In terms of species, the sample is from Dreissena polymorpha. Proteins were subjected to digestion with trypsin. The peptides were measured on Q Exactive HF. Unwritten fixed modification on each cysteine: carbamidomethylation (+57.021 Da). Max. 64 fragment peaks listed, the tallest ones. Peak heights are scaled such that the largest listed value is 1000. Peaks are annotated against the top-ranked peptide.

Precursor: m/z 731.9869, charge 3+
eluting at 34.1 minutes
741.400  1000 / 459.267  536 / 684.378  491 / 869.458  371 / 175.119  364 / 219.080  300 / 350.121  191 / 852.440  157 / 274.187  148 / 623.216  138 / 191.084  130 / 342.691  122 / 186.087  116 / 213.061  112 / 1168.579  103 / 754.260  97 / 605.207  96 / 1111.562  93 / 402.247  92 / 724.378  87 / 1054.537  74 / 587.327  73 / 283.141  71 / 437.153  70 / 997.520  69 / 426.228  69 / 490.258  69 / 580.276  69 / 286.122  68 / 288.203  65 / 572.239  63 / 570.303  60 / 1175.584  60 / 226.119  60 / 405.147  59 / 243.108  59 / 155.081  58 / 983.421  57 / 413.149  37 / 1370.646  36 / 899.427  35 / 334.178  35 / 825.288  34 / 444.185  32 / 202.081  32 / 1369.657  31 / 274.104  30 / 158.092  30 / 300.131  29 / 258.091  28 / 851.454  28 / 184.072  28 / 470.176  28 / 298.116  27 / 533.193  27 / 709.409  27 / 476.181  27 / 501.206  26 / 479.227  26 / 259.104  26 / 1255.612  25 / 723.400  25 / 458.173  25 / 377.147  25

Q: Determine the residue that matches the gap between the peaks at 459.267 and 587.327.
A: The two peaks differ by 128.060; this matches glutamine (Q), residue mass 128.059.

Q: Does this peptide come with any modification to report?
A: Yep: oxidation on M1.

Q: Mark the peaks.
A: {"y1": 175.119, "y2": 274.187, "y3": 402.247, "y4": 459.267, "y5": 587.327, "y6": 684.378, "y6++": 342.691, "y7": 741.400, "y8": 869.458, "y9": 997.520, "y10": 1054.537, "y11": 1111.562, "y12": 1168.579, "y13": 1255.612, "y15": 1369.657, "b2": 219.080, "b3": 350.121, "b4": 437.153, "b6": 623.216, "b7": 754.260, "b8": 825.288, "y1-NH3": 158.092, "y5-NH3": 570.303, "y6-NH3++": 334.178, "y7-NH3": 724.378, "b2-CH4SO": 155.081, "b3-CH4SO": 286.122, "b6-H2O": 605.207, "a2": 191.084, "int GGS-H2O": 184.072, "int GQ": 186.087, "int GGS": 202.081, "int PQ": 226.119, "int GGQ": 243.108, "int GGSG": 259.104, "int SAD": 274.104, "int QGP": 283.141, "int GGGQ": 300.131}

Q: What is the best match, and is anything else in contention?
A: M[+15.9949]AMSADMAGGSGGGQQGPQGQVR
Confidence: 95%
Alternative assignments: none